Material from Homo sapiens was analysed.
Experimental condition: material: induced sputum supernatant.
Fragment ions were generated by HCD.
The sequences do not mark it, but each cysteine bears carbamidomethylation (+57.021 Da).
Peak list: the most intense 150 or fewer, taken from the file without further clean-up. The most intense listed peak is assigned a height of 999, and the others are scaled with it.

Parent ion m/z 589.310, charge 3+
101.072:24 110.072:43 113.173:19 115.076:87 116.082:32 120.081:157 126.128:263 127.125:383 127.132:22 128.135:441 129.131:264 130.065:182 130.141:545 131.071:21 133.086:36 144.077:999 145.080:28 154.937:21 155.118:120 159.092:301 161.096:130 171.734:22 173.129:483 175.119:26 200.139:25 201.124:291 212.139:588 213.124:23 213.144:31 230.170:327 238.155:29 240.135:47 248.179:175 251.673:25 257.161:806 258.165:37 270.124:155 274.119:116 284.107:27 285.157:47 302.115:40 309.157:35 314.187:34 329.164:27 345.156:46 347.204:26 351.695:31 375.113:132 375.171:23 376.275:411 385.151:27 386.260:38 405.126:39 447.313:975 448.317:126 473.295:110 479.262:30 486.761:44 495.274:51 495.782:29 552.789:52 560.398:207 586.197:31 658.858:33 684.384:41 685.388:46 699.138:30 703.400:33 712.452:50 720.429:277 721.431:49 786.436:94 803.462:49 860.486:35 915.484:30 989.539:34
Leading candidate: [Carbamyl]-QTEQ[Deamidated]FVRICLAKKT
Assignment confidence: 30%
Lower-ranked matches: [Carbamyl]-QTEQFVRICLAKKT isolated at M+1 (prob. 20%); [Carbamyl]-Q[Deamidated]TEQFVRICLAKKT (prob. 10%)
Peak identities for the leading candidate:
mz,ion
144.077,a1+
120.081,immonium F
351.695,y6-H2O++
145.080,a1+ iso1
101.072,immonium Q